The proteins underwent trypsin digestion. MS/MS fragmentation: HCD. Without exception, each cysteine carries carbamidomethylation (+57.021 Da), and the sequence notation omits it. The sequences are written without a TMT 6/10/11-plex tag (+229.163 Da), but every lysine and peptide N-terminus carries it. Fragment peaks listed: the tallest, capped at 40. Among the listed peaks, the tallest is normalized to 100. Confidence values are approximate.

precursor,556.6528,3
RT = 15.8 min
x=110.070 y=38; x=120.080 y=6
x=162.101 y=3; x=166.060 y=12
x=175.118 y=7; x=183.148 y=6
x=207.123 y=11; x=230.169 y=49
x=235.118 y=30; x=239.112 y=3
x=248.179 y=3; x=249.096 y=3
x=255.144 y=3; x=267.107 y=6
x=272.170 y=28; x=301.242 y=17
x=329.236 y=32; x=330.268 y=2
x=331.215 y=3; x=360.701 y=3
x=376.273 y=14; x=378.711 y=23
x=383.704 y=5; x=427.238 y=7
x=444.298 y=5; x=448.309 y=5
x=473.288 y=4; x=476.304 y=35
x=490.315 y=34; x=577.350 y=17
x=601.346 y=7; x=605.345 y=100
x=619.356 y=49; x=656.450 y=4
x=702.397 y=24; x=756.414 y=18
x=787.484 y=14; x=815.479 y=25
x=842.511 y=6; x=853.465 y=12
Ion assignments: y_1 (376.273); y_2 (490.315); y_3 (619.356); y_4 (756.414); y_4^2+ (378.711); y_5 (853.465); y_5^2+ (427.238); b_1 (329.236); b_2 (476.304); b_3 (605.345); b_4 (702.397); b_5 (815.479); y_2-NH3 (473.288); y_3-H2O (601.346); a_1 (301.242); a_2 (448.309); a_3 (577.350); a_5 (787.484); internal PH-CO (207.123); internal PH (235.118); internal HE-CO (239.112); internal HE-H2O (249.096); internal HE (267.107); imm(H) (110.070); imm(F) (120.080); cleaved tag (230.169)
Peptide call: VFEPLPHENK (99%)
Precursor mass error: -4.9 ppm
Bond coverage: 9 of 9
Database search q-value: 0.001
Precursor neutral mass: 1666.937 Da
Order not shown by the fragments: none